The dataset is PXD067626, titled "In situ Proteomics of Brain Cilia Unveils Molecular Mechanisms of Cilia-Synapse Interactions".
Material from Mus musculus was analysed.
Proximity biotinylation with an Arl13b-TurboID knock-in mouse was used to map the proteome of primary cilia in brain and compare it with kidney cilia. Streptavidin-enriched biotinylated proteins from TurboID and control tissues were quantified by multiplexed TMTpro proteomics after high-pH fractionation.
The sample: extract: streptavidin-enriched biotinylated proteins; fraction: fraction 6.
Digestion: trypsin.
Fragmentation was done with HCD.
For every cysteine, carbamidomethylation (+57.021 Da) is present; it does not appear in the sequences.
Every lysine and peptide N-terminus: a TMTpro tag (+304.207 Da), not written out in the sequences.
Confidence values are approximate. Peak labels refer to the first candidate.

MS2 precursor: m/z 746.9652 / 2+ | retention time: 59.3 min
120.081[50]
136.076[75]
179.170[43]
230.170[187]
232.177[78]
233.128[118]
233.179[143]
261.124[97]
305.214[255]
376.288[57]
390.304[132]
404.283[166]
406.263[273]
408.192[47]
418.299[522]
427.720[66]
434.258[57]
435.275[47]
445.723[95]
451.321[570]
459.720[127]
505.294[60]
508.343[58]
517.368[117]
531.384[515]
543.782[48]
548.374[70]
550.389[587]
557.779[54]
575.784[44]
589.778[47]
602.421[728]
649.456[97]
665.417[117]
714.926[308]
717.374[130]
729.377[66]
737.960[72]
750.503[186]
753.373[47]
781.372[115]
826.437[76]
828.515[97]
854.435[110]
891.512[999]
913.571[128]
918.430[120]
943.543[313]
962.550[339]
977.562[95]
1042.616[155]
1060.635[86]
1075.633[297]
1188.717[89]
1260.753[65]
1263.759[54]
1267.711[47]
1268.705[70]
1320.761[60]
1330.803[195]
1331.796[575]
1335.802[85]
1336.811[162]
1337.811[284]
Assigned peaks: 451.321 [y1 +K] | 550.389 [y2 +V] | 665.417 [y3 +D] | 891.512 [y5 +PE] | 962.550 [y6 +A] | 1075.633 [y7 +L] | 418.299 [b1 +L] | 531.384 [b2 +L] | 602.421 [b3 +A] | 828.515 [b5 +PE] | 943.543 [b6 +D] | 1042.616 [b7 +V] | 390.304 [a1] | 737.960 [parent-H2O 2+] | 305.214 [tag ion]
Candidate peptides: {"LLAPEDVK": 0.99}
Formula: C56[13C]14H119N11[15N]4O19 | Calculated monoisotopic mass: 1491.9158 Da | Mass error: +0.0 ppm | Backbone bonds with an ion: 6 of 7 | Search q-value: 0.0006 | Protein match: BTB/POZ domain-containing protein KCTD16 (Kctd16, Q5DTY9) | Observed mass: 1491.916 Da
Looks chimeric with: EAM[+15.9949]EHPYFYTVVK, 3+, precursor 746.73. Ions: 505.294 [b2] | 649.456 [y3] | 750.503 [y4] | 781.372 [b4] | 913.571 [y5] | 918.430 [b5] | 1060.635 [y6] | 1320.761 [y8]